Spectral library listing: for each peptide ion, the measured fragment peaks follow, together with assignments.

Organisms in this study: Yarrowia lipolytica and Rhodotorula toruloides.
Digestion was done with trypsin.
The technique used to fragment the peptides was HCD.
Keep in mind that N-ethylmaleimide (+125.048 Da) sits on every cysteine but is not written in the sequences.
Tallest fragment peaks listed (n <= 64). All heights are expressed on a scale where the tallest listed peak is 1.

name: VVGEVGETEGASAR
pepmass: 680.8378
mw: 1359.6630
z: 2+
mz_array: [129.167,129.178,157.097,159.077,171.149,173.049,175.118,178.321,187.071,199.144,205.145,207.297,246.156,256.166,258.147,286.140,286.173,333.189,338.771,343.162,348.899,357.214,366.056,385.209,404.226,411.263,439.260,456.284,461.248,472.204,479.735,484.278,488.740,549.262,572.766,581.767,590.290,614.338,622.298,631.306,636.301,644.287,662.303,671.832,691.338,801.352,820.380,859.394,877.253,877.402,958.461,976.469,1105.513,1144.533,1162.533,1261.589]
intensity_array: [0.03,0.02,0.02,0.01,0.47,0.01,0.02,0.02,0.07,0.24,0.01,0.01,0.02,0.11,0.02,0.21,0.02,0.04,0.01,0.02,0.02,0.11,0.01,0.35,0.02,0.02,0.02,0.06,0.14,0.02,0.03,0.07,0.06,0.01,0.04,0.03,0.09,0.03,0.02,0.07,0.03,0.02,0.03,0.05,0.21,0.01,0.13,0.04,0.02,1.00,0.03,0.56,0.08,0.04,0.88,0.02]
ann: [null,null,"int. VG","int. AS","a(2)",null,"y(1)",null,"int. GE","b(2)",null,null,"y(2)","b(3)",null,"int. VGE",null,"y(3)",null,"int. GEVG",null,"a(4)",null,"b(4)","y(4)",null,null,"a(5)","y(5)",null,"y(10)-H2O++","b(5)","y(10)++",null,"y(12)-H2O++","y(12)++","y(6)",null,"y(13)-H2O++","y(13)++",null,null,null,"precursor-H2O++","y(7)",null,"y(8)","y(9)-H2O",null,"y(9)","y(10)-H2O","y(10)","y(11)","y(12)-H2O","y(12)",null]
Match probability: 0.99